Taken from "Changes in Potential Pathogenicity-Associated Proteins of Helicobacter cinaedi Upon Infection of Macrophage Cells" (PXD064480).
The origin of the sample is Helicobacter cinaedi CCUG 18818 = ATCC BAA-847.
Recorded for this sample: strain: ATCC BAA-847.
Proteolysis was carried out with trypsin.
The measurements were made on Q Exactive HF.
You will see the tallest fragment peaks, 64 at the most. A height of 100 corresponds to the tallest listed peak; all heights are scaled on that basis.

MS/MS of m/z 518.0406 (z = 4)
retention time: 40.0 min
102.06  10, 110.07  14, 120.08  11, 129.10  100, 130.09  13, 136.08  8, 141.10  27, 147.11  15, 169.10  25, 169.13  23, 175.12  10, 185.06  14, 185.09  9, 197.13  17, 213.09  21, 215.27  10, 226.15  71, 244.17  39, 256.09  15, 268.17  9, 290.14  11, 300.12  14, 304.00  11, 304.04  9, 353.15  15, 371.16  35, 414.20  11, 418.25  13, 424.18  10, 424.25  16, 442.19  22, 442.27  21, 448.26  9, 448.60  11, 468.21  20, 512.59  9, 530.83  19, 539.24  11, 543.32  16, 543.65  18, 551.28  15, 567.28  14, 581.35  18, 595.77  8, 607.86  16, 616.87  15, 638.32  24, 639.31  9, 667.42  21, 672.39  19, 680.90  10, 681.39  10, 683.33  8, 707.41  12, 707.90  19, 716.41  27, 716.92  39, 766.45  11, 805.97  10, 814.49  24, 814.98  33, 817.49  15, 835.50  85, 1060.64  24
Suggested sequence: APDSAPVAQATPKPAPKPTPK
Certainty: 99%
Elemental formula: C93H153N25O28; Intensity explained: 79%; Bond coverage: 14 of 20; Source protein: histidine kinase (cheA, A0AAI8QHY6); Residues whose order the peaks leave open: A1-P2, D3-S4, P12-K13, P14-A15, P16-K17, P18-T19
Interpreted peaks:
- y1, 147.11
- y2, 244.17
- y4, 442.27
- y6, 667.42
- y8, 835.50
- y8²⁺, 418.25
- y10, 1060.64
- y10²⁺, 530.83
- y11²⁺, 581.35
- y12²⁺, 616.87
- y13²⁺, 680.90
- y14²⁺, 716.41
- y16²⁺, 814.49
- y16³⁺, 543.32
- b2, 169.10
- b4, 371.16
- b5, 442.19
- b6, 539.24
- b7, 638.32
- y1-H2O, 129.10
- y1-NH3, 130.09
- y2-H2O, 226.15
- y4-H2O, 424.25
- y8-H2O, 817.49
- y12-H2O²⁺, 607.86
- y13-NH3²⁺, 672.39
- y14-H2O²⁺, 707.41
- y14-NH3²⁺, 707.90
- y16-NH3²⁺, 805.97
- b4-H2O, 353.15
- b5-H2O, 424.18
- a2, 141.10
- a5, 414.20
- int PV-CO, 169.13
- int PD-CO, 185.09
- int PV, 197.13
- int PD, 213.09
- int APV, 268.17
- int PDS, 300.12
- int PDSAP, 468.21
- int PDSAPV, 567.28
- y14²⁺ M+1, 716.92